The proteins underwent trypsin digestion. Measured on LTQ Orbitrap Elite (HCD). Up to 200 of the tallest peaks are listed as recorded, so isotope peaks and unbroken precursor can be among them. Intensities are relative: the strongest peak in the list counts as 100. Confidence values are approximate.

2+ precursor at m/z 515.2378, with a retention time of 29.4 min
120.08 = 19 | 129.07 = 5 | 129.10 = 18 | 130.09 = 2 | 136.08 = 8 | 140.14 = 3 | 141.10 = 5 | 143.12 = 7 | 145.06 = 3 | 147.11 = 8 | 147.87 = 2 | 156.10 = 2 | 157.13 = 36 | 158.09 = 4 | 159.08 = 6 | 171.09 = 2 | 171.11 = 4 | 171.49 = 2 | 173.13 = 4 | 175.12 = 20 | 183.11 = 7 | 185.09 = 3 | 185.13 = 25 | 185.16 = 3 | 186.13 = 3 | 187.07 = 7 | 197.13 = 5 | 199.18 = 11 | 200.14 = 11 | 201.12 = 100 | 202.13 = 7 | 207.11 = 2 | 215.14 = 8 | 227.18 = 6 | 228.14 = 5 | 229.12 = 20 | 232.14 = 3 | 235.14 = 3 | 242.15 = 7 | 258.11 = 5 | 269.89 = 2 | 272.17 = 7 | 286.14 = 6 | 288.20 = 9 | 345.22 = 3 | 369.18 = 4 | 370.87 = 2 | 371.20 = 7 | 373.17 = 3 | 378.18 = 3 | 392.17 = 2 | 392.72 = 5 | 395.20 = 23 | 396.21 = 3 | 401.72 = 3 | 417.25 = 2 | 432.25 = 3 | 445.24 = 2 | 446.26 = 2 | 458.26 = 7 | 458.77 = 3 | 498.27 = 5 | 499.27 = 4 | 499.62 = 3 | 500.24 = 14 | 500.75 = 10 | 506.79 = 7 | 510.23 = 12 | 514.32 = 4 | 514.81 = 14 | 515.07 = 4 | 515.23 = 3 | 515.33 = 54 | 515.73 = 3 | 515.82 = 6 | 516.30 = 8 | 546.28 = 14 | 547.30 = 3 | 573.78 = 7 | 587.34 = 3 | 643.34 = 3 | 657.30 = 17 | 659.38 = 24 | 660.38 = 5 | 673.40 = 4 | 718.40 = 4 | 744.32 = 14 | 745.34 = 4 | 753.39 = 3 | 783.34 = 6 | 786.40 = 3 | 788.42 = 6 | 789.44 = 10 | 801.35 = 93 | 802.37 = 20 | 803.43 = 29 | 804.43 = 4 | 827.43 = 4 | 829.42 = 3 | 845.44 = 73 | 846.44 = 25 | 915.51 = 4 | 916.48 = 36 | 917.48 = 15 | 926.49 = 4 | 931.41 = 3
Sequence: DIGSFDYGR
Certainty: 50%
Alternatives: DLGSFDYGR - 50%
The sequence fits with Ile and with Leu.
Peak identities for the first candidate: 120.08 -> immonium F, 136.08 -> immonium Y, 158.09 -> y1-NH3, 175.12 -> y1, 201.12 -> a2, 202.13 -> a2 M+1, 229.12 -> b2, 232.14 -> y2, 286.14 -> b3, 373.17 -> b4, 378.18 -> y3-NH3, 392.17 -> y7-H2O^2, 395.20 -> y3, 396.21 -> y3 M+1, 510.23 -> y4, 515.23 -> parent^2, 657.30 -> y5, 744.32 -> y6, 783.34 -> y7-H2O, 801.35 -> y7